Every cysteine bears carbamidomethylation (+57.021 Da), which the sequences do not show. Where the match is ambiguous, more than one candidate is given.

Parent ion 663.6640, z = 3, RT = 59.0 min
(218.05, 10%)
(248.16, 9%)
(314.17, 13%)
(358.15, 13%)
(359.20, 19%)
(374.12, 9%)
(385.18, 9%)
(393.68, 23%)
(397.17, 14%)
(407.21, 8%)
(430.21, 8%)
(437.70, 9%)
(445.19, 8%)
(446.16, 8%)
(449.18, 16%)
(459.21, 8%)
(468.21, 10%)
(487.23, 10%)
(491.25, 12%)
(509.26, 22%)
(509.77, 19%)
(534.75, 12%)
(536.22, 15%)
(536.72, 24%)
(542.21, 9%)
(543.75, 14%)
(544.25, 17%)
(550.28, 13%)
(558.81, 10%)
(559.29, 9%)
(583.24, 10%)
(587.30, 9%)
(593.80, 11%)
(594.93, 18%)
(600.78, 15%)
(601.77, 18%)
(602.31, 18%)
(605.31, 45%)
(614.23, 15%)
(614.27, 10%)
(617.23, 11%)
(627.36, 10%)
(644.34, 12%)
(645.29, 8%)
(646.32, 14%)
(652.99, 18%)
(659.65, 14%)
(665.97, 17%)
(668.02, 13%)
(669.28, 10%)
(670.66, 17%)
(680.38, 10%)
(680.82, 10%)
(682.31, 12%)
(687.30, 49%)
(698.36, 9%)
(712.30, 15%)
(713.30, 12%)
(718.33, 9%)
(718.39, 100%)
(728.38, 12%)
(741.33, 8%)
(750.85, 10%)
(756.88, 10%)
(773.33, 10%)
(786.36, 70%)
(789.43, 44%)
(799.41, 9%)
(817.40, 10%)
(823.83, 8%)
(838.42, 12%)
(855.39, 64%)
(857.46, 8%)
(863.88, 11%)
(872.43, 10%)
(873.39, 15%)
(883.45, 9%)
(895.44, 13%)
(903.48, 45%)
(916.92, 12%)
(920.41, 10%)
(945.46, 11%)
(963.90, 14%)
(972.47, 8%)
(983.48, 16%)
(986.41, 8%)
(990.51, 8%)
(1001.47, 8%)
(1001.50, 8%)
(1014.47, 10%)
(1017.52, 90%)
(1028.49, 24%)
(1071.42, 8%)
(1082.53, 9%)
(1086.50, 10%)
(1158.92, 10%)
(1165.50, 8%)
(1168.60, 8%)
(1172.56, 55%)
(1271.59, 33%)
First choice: NKAEDEVSVNNAIDEITK
Match probability: 0.99
Formula: C82H137N23O34 | Theoretical neutral mass: 1987.9698 Da | Matched intensity: 47% | Bonds covered: 9 of 17 | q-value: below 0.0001 | Protein match: histidine kinase (SAMN05444388_111136, A0A1M5THU2) | Taxon: Flavobacterium johnsoniae
Assignments:
- 718.39: y6
- 1017.52: y9
- 786.36: b7
- 855.39: b8-H2O
- 687.30: b6
- 605.31: y5
- 903.48: y8
- 789.43: y7
- 1271.59: b12
- 393.68: b7++
- 509.26: y9++
- 602.31: y11++
- 544.25: b10++ isotope
- 873.39: b8
- 600.78: b11++
- 543.75: b10++
- 550.28: y10-NH3++
- 534.75: b10-H2O++
- 593.80: y11-NH3++
- 1086.50: b10
- 669.28: b6-H2O
- 558.81: y10++
- 374.12: int(EDE)
- 248.16: y2
- 587.30: y5-H2O
- 741.33: b14-H2O++
- 459.21: int(DEIT)
- 972.47: b9

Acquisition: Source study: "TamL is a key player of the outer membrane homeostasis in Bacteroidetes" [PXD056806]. The sample is from Flavobacterium johnsoniae. Sample conditions: medium: CYE medium. Protease for the digest: trypsin. Acquired on timsTOF Pro.